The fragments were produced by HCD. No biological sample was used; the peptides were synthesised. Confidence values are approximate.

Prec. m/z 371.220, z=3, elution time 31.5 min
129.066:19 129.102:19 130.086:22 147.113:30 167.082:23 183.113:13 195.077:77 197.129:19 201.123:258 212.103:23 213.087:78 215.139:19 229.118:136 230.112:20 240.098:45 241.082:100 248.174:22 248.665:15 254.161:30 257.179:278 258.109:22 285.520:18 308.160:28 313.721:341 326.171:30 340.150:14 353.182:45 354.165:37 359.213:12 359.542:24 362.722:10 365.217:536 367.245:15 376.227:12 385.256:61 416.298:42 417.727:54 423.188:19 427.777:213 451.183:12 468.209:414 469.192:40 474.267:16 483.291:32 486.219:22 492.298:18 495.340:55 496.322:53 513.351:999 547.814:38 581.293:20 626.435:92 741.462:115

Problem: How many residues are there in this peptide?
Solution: It contains 9 residues.

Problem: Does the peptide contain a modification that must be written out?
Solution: No reportable modification.

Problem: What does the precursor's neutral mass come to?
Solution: 1110.638 Da. Working: subtract the proton mass 1.00728 from the m/z, then multiply by 3.

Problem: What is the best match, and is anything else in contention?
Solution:
1) QEIDIPRIK: 99%

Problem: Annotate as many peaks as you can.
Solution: 129.102 y1-H2O, 130.086 y1-NH3, 147.113 y1, 201.123 ID-CO internal, 229.118 ID internal, 230.112 a2, 240.098 b2-H2O, 241.082 b2-NH3, 248.665 y4-NH3^2, 254.161 PR internal, 257.179 y4^2, 258.109 b2, 285.520 y7^3, 313.721 y5^2, 326.171 DIP internal, 353.182 b3-H2O, 354.165 b3-NH3, 362.722 y6-NH3^2, 365.217 parent-H2O^3, 367.245 IPR internal, 416.298 y3, 417.727 b7-H2O^2, 427.777 y7^2, 468.209 b4-H2O, 469.192 b4-NH3, 474.267 b8-H2O^2, 483.291 y8-H2O^2, 486.219 b4, 492.298 y8^2, 495.340 y4-H2O, 496.322 y4-NH3, 513.351 y4, 581.293 b5-H2O, 626.435 y5, 741.462 y6